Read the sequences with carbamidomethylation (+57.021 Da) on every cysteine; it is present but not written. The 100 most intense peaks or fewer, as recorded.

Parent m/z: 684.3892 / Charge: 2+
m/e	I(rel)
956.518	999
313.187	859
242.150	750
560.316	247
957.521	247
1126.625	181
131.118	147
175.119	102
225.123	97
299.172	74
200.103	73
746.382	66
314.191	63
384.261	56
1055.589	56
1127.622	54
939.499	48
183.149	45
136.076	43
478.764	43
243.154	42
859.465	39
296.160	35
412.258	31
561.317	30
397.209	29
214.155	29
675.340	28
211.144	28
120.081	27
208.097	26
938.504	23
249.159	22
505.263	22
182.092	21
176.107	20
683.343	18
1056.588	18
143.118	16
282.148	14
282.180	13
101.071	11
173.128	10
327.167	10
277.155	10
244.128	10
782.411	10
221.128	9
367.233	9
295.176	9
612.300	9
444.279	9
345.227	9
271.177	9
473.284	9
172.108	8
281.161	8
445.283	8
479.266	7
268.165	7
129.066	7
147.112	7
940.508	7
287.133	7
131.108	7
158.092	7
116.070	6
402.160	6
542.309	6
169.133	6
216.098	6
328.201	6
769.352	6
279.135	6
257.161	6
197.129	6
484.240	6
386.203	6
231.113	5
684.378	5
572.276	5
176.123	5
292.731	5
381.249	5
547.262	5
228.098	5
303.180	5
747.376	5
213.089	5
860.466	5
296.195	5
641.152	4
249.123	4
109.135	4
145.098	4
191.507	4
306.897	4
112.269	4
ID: IQAVPLADSQAVR 99%
Molecular formula: C59H102N18O19
Calculated mass: 1366.7569 Da
Error: +5.1 ppm
Share of listed intensity explained: 88%
Cleavages seen: 10 of 12
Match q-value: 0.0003
Source protein: Plectin (PYGM, A0ABI7VTX6)
Organism: Felis catus
Observed mass: 1366.764 Da
Residues whose order the peaks leave open: I1-Q2, A11-V12
Interpreted peaks:
  956.518 y9+
  313.187 b3+
  242.150 b2+
  560.316 y5+
  957.521 y9+ 13C
  1126.625 y11+
  175.119 y1+
  225.123 b2-NH3+
  299.172 internal QAV
  200.103 internal QA
  746.382 y7+
  314.191 b3+ 13C
  384.261 a4+
  1055.589 y10+
  1127.622 y11+ 13C
  939.499 y9-NH3+
  183.149 internal PL-CO
  478.764 y9++
  243.154 b2+ 13C
  859.465 y8+
  296.160 b3-NH3+
  412.258 b4+
  561.317 y5+ 13C
  397.209 internal PLAD
  214.155 a2+
  675.340 y6+
  211.144 internal PL
  938.504 y9-H2O+
  1056.588 y10+ 13C
  282.180 internal PLA
  101.071 imm. Q
  295.176 b3-H2O+
  612.300 internal PLADSQ
  345.227 y3+
  473.284 y4+
  172.108 internal QA-CO
  479.266 y9++ 13C
  268.165 internal AVP
  940.508 y9-NH3+ 13C
  158.092 y1-NH3+
  402.160 internal ADSQ
  542.309 y5-H2O+
  169.133 internal VP-CO
  216.098 internal SQ
  328.201 y3-NH3+
  257.161 y2-NH3+
  197.129 internal VP
  484.240 internal PLADS
  386.203 internal SQAV
  176.123 y1+ 13C
  381.249 internal AVPL
  860.466 y8+ 13C

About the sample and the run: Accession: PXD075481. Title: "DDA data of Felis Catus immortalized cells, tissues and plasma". The sample was sourced from Felis catus. Recorded for this sample: material: brain tissue; health: healthy. Proteolysis was carried out with trypsin. Data were collected with HCD fragmentation on Q Exactive HF.